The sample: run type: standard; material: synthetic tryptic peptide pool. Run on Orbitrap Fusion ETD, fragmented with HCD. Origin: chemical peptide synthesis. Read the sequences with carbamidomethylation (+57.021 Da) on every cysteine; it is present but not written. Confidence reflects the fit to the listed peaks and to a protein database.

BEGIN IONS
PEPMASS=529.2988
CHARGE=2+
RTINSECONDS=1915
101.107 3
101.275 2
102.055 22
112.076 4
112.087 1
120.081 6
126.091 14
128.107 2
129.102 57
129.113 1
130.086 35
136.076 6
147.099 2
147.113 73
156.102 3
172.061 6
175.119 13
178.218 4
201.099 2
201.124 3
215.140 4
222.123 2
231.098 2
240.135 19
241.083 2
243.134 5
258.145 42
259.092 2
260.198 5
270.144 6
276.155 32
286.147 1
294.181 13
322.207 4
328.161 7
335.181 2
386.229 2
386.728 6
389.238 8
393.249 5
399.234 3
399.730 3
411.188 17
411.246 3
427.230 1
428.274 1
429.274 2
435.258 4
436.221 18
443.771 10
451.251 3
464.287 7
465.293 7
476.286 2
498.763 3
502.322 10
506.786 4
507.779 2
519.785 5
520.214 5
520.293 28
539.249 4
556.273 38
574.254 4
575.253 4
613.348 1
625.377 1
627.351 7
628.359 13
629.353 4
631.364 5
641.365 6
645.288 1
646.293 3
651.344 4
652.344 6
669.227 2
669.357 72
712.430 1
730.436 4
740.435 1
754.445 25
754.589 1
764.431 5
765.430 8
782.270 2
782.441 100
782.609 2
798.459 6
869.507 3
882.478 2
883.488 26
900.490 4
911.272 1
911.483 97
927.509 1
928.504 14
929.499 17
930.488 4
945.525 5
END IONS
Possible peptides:
- [Acetyl]-ERVELLEK (75%)
- [Acetyl]-ERVELIEK (5%)
Neutral mass: 1056.583 Da
Assigned peaks (best match):
* 101.107 = imm. K
* 102.055 = imm. E
* 112.087 = imm. R-NH3
* 129.102 = y1-H2O
* 129.113 = imm. R
* 130.086 = y1-NH3
* 147.113 = y1
* 172.061 = b1
* 215.140 = internal EL-CO
* 243.134 = internal EL
* 258.145 = y2-H2O
* 276.155 = y2
* 328.161 = b2
* 335.181 = b5^2
* 389.238 = y3
* 399.234 = a3
* 427.230 = b3
* 435.258 = y7-NH3^2
* 443.771 = y7^2
* 502.322 = y4
* 520.293 = precursor-H2O^2
* 539.249 = b4-NH3
* 556.273 = b4
* 631.364 = y5
* 641.365 = a5
* 651.344 = b5-H2O
* 669.357 = b5
* 712.430 = y6-H2O
* 730.436 = y6
* 754.445 = a6
* 764.431 = b6-H2O
* 782.441 = b6
* 869.507 = y7-NH3
* 883.488 = a7
* 911.483 = b7